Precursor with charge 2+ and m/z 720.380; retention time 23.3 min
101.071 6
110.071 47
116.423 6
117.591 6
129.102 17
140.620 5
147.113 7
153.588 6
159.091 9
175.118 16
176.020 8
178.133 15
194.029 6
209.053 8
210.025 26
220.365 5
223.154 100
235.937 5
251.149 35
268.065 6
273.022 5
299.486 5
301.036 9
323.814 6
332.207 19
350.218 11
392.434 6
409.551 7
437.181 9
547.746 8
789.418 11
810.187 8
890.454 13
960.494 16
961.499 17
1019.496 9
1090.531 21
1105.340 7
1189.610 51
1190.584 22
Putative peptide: HIVAETTGGSIQAR - fairly confident
Calculated monoisotopic mass: 1438.7528 Da
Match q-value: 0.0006
From protein: Novel STAND NTPase 5 domain-containing protein (NITMOv2_0746, A0A0K2G995)
Residues: 595-608
Organism: Nitrospira moscoviensis
Precursor neutral mass: 1438.745 Da
Residues the ladder does not order: H1-I2, T7-A13
Ion assignments: 101.071 is imm Q; 110.071 is imm H; 175.118 is y1; 223.154 is a2; 251.149 is b2; 332.207 is b3-18; 350.218 is b3; 789.418 is y8; 890.454 is y9; 1019.496 is y10; 1090.531 is y11; 1189.610 is y12

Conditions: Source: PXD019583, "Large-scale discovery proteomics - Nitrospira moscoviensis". The sample originates from Nitrospira moscoviensis. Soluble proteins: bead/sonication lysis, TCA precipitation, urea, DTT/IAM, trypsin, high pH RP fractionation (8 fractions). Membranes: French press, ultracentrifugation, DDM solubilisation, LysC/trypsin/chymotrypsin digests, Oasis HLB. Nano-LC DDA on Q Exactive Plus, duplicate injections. Sample conditions: run type: fraction series; strain: M-1; genome: NZ_CP011801.1; material: cells; medium: NOB mineral salts medium with nitrite; setting: membrane bioreactor, steady state; extract: soluble protein fraction, high pH reversed-phase fractionated; fraction: high pH fraction 3. The digest was prepared with trypsin.